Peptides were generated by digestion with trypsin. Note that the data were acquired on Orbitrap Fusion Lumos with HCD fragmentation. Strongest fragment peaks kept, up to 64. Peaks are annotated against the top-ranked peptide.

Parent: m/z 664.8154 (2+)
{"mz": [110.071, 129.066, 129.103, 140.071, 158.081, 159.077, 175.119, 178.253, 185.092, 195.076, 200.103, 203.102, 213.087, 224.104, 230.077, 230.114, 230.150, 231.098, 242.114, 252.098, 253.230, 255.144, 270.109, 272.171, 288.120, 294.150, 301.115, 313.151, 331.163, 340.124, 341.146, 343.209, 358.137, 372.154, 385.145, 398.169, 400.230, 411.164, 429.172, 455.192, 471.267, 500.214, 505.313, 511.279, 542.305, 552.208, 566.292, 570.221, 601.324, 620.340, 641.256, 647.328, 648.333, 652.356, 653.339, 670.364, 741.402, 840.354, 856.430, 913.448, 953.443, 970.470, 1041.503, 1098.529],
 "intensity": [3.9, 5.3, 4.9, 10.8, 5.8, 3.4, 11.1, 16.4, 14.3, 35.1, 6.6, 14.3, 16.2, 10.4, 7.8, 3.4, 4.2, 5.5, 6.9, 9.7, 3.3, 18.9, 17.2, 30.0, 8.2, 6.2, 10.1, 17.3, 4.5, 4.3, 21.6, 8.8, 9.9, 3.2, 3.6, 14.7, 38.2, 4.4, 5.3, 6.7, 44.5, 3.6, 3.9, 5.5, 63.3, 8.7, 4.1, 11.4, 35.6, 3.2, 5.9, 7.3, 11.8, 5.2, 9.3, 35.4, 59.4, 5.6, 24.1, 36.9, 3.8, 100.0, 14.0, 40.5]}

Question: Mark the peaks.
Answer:
175.119,y_1
272.171,y_2
343.209,y_3
400.230,y_4
471.267,y_5
542.305,y_6
670.364,y_7
741.402,y_8
856.430,y_9
913.448,y_10
970.470,y_11
1041.503,y_12
1098.529,y_13
231.098,b_2
288.120,b_3
255.144,y_2-NH3
653.339,y_7-NH3
953.443,y_11-NH3
213.087,b_2-H2O
270.109,b_3-H2O
341.146,b_4-H2O
398.169,b_5-H2O
455.192,b_6-H2O
570.221,b_7-H2O
641.256,b_8-H2O
840.354,b_10-H2O
203.102,a_2
129.066,int(GA)
159.077,int(TG)
200.103,int(AQ)
230.077,int(GGD)
230.114,int(TGA)
301.115,int(AGGD)
372.154,int(GDAQ)

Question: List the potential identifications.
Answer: ETGAGGDAQAAGAPR [99%]

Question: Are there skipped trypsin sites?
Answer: Missed sites: 0.

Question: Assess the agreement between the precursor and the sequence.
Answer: The error is +3.5 ppm relative to the theoretical m/z of 664.8131.

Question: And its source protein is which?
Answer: Histidine biosynthesis bifunctional protein HisIE (hisI, Q2RGW3), residues 116 to 130; the same sequence is also encoded elsewhere (other genes: 1).